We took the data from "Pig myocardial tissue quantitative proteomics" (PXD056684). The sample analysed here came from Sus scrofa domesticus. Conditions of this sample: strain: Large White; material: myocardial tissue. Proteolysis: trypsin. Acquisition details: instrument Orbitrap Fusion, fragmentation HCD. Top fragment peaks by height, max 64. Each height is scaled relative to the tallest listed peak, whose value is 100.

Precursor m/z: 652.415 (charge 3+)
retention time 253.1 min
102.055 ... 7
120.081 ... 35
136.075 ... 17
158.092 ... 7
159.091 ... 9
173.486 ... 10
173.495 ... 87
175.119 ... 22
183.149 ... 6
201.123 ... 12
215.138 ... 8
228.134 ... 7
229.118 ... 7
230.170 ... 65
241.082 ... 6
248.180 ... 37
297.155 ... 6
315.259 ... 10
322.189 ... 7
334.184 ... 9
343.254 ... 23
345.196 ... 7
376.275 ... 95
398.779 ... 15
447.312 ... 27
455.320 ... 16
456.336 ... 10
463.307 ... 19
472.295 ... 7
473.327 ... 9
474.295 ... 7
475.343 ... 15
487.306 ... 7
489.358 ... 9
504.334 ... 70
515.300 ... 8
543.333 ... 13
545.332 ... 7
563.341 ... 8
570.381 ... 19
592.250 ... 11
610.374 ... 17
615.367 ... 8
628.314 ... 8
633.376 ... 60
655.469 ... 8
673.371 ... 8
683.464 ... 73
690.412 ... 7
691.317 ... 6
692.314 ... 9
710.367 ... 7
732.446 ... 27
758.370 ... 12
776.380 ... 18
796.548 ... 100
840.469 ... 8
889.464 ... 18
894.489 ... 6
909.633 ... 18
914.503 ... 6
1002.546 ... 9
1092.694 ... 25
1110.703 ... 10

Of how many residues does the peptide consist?
16 residues.

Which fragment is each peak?
  376.28 y1
  447.31 y2
  504.33 y3
  633.38 y4
  732.45 y5
  343.25 b1
  456.34 b2
  570.38 b4
  683.46 b5
  796.55 b6
  909.63 b7
  1110.70 b10
  487.31 y3-17
  615.37 y4-18
  1092.69 b10-18
  315.26 a1
  655.47 a5
  201.12 internal SL
  228.13 internal IGG
  229.12 internal VE
  102.06 E immonium
  230.17 tag ion

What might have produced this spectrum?
  [TMT6plex]-IIGGLLLGGSLVEGAK[TMT6plex], probability 0.99

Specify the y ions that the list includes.
y1, y2, y3, y4 and y5.